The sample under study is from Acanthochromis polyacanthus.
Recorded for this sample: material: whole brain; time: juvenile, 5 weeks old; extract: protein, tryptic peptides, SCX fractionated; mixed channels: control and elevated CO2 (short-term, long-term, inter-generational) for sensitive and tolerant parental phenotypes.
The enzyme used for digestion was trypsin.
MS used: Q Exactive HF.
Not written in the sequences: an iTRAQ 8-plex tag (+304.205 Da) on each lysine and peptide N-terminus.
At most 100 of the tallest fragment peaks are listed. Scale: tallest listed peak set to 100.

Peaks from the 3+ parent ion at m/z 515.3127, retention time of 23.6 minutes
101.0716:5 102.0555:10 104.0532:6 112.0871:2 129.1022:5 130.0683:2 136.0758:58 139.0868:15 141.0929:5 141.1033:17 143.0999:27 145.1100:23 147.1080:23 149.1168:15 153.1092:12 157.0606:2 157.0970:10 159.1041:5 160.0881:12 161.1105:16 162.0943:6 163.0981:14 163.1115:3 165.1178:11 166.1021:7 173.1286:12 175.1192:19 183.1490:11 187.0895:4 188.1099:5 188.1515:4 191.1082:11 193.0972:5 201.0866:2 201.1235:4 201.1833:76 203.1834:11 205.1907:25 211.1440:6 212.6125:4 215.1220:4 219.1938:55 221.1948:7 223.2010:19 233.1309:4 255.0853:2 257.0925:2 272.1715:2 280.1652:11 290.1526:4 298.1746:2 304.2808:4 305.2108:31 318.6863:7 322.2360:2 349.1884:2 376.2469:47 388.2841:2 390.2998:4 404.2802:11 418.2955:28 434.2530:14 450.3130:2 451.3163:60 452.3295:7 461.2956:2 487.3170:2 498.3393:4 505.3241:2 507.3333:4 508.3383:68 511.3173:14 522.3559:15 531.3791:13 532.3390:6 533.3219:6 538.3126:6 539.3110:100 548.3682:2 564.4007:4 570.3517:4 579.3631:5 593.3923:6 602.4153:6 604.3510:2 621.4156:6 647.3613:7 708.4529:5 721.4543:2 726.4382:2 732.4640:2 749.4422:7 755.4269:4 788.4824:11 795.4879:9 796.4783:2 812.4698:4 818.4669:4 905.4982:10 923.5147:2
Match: AYPLSSLGK (99%)
Theoretical neutral mass: 1542.9231 Da; Mass error: -4.4 ppm; Bond coverage: 7 of 8; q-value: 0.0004; Source protein: ApoA-I-binding protein 2 (A0A3Q1EF69); Location: 60-68; Taxon: Acanthochromis polyacanthus; Order taken from the database: P3-L4
Fragment assignments:
136.0758,Imm-Y
280.1652,internal-PLS-H2O
298.1746,internal-PLS
305.2108,whole tag
376.2469,b1
451.3163,y1
508.3383,y2
511.3173,a2
539.3110,b2
621.4156,y3
708.4529,y4
721.4543,a4
749.4422,b4
795.4879,y5
818.4669,b5-H2O
905.4982,b6-H2O
923.5147,b6